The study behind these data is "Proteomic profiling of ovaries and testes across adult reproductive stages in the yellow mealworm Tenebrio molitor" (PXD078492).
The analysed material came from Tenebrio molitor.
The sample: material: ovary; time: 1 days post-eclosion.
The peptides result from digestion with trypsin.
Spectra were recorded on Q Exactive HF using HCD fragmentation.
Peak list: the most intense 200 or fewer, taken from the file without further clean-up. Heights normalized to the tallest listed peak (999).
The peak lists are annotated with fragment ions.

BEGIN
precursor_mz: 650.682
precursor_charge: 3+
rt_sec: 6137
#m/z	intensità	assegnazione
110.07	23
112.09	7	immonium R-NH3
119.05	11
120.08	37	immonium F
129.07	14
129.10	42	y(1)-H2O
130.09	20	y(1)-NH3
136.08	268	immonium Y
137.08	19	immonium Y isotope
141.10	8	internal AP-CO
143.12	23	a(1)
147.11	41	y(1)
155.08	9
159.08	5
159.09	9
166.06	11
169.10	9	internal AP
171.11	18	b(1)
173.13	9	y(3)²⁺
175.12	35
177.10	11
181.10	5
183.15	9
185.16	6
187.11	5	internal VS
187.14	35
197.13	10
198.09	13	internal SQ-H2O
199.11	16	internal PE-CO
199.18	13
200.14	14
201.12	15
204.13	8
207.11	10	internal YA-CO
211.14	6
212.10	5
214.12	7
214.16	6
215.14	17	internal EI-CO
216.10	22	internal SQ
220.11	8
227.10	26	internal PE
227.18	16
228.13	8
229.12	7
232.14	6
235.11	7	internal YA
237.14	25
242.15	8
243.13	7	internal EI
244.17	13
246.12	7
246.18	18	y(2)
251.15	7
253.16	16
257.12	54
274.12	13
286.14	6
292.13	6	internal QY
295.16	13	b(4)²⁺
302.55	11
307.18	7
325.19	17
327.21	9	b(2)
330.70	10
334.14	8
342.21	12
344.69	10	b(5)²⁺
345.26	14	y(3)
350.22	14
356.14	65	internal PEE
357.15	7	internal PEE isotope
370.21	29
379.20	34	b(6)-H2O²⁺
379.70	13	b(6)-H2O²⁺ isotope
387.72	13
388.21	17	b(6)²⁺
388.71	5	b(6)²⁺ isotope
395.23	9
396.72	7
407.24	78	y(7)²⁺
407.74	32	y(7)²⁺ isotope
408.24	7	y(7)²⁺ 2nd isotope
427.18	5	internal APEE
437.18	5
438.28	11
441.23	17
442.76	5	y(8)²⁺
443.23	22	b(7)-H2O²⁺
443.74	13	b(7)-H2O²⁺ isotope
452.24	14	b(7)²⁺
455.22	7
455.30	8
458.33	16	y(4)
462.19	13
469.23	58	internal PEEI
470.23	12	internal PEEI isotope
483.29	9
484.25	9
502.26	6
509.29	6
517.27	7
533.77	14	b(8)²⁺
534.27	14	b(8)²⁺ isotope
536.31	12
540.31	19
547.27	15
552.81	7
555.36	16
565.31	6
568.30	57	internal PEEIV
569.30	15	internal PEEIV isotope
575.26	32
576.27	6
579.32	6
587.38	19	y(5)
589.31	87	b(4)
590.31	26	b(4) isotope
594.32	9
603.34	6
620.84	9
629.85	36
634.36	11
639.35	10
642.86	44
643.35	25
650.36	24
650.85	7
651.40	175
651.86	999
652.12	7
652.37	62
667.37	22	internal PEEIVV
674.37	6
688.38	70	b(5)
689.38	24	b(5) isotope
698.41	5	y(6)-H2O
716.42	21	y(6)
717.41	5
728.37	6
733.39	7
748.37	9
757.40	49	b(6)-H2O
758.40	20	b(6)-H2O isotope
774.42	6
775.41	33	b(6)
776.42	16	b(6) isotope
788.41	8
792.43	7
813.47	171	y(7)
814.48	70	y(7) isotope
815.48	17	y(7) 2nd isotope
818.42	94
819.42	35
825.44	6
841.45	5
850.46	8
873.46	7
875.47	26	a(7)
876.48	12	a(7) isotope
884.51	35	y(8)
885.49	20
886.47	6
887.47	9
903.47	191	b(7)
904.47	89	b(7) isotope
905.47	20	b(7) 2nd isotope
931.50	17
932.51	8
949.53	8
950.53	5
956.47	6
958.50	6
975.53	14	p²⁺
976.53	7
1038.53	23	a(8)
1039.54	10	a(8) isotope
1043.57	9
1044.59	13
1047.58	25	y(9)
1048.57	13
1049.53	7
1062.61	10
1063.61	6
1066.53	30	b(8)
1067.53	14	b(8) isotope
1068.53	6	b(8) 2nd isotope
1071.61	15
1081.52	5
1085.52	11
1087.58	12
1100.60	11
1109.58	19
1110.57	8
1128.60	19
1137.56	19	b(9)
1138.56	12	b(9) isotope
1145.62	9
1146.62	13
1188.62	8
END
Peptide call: (+57.02)-LRFDVSQYAPEEIVVK
Confidence in the match: low, 45%
Lower-ranked matches: LRFD(+57.02)VSQYAPEEIVVK [very low, 35%]
Localization is not certain.
Observed mass: 1949.024 Da